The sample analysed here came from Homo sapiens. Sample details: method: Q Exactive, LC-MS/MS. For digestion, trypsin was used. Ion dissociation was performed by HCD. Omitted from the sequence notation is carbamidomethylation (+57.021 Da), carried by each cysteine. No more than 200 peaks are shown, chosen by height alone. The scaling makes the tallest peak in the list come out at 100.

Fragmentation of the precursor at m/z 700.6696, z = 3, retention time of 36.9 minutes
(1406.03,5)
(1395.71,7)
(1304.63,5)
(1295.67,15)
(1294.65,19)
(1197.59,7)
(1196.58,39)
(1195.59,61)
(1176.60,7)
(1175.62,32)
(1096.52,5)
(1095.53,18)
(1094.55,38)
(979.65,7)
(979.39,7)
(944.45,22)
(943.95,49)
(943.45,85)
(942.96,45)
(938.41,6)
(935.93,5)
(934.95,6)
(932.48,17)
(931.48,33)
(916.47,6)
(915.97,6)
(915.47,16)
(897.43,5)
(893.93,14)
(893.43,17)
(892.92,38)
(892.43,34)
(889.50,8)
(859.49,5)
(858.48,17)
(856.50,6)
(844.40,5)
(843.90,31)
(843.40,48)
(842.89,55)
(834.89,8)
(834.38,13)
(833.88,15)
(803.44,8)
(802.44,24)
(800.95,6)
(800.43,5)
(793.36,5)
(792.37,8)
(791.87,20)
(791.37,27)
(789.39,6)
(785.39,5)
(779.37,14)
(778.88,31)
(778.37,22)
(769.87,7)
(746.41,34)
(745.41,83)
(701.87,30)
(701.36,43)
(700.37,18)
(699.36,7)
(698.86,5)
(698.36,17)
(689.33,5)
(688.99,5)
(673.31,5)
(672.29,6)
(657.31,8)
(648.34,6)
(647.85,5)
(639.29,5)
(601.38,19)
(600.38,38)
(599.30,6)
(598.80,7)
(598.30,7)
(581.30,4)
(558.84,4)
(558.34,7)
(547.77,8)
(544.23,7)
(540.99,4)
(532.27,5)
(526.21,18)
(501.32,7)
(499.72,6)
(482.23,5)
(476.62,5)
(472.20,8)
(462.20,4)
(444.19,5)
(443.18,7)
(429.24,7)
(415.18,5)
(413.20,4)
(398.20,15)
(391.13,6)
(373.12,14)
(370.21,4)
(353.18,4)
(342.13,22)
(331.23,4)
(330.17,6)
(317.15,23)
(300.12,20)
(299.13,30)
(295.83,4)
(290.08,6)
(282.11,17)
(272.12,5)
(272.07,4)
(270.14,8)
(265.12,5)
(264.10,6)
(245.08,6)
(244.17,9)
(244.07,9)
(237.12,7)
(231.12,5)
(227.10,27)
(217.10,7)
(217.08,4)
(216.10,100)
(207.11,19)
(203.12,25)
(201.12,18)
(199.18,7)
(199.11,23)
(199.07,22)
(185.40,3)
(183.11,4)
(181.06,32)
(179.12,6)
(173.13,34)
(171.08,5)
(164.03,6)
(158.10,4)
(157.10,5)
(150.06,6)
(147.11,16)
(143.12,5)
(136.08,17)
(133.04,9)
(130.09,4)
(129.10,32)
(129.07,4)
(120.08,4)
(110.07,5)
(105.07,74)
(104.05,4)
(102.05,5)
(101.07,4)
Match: SQTVECTVTYESDVRTPK (99%)
PTMs: only the fixed ones; Chemical formula: C87H142N24O34S; Monoisotopic mass: 2098.9841 Da; Bond coverage: 14 of 17; Species: Homo sapiens; Neutral mass: 2098.987 Da; Residues whose order the peaks leave open: S1-Q2, S12-D13, R15-T16
Marked peaks:
101.07 imm Q
102.05 imm E
129.10 y1-H2O
130.09 y1-NH3
133.04 imm C(cam)
136.08 imm Y
147.11 y1
173.13 internal TV-CO
183.11 internal TV-H2O
199.07 b2-NH3
199.11 internal TP
201.12 internal TV
216.10 b2
217.08 internal ES
217.10 b2 iso1
237.12 internal TY-CO
244.17 y2
265.12 internal TY
272.07 internal EC-H2O
290.08 internal EC
299.13 b3-H2O
300.12 b3-NH3
317.15 b3
330.17 internal TVE
373.12 internal ECT-H2O
391.13 internal ECT
398.20 b4-H2O
462.20 internal CTVT
501.32 y4
547.77 y9++
598.30 y10++
598.80 y10++ iso1
599.30 y10++ iso2
600.38 y5
601.38 y5 iso1
647.85 y11++
698.36 y12++
698.86 y12++ iso1
699.36 y12++ iso2
769.87 y13-NH3++
778.37 y13++
778.88 y13++ iso1
802.44 y7
803.44 y7 iso1
833.88 y14-H2O++
834.38 y14-H2O++ iso1
842.89 y14++
843.40 y14++ iso1
843.90 y14++ iso2
844.40 y14++ iso3
892.43 y15++
931.48 y8
932.48 y8 iso1
942.96 y16++
943.45 y16++ iso1
943.95 y16++ iso2
944.45 y16++ iso3
1094.55 y9
1195.59 y10
1294.65 y11
1395.71 y12